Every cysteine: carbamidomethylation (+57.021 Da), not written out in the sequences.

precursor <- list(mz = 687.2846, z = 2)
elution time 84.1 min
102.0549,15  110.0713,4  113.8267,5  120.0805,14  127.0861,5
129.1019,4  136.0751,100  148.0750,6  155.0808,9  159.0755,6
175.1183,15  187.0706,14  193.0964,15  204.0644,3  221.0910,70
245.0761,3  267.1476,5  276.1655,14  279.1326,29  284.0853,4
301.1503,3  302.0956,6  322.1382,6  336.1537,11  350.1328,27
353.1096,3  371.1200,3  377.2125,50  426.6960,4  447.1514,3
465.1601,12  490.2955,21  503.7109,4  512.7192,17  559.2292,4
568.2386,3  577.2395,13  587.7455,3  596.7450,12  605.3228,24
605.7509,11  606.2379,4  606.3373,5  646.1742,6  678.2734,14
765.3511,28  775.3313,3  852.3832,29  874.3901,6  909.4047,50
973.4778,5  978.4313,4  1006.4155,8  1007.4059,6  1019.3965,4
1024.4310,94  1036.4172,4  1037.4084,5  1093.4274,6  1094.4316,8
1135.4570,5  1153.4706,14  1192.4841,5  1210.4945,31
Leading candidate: YGEN[+0.9840]GSCDITTR
Match probability: 99%
Formula: C54H84N16O24S
Precursor mass error: -1.4 ppm
Intensity explained: 81%
Bonds covered: 11 of 11
Neutral mass: 1372.555 Da
Residues the ladder does not order: none
Fragment annotation: 102.0549 -> E immonium; 136.0751 -> Y immonium; 159.0755 -> internal-GE-CO; 175.1183 -> y1; 187.0706 -> internal-GE; 193.0964 -> a2; 221.0910 -> b2; 245.0761 -> internal-EN[+0.9840]; 276.1655 -> y2; 284.0853 -> internal-GEN[+0.9840]-H2O; 302.0956 -> internal-GEN[+0.9840]; 322.1382 -> a3; 350.1328 -> b3; 377.2125 -> y3; 426.6960 -> y7++; 447.1514 -> b4-H2O; 465.1601 -> b4; 490.2955 -> y4; 503.7109 -> y9-H2O++; 512.7192 -> y9++; 568.2386 -> y10-H2O++; 577.2395 -> y10++; 596.7450 -> y11-H2O++; 605.3228 -> y5; 605.7509 -> y11++; 678.2734 -> precursor-H2O++; 765.3511 -> y6; 852.3832 -> y7; 909.4047 -> y8; 1006.4155 -> y9-H2O; 1007.4059 -> y9-NH3; 1024.4310 -> y9; 1135.4570 -> y10-H2O; 1153.4706 -> y10; 1192.4841 -> y11-H2O; 1210.4945 -> y11

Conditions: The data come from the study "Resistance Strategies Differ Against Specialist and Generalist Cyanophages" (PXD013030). Sample details: organism: Synechococcus; treatment: cyanophage infection. Digestion protease: trypsin. Precursors were fragmented using HCD; instrument: Q Exactive.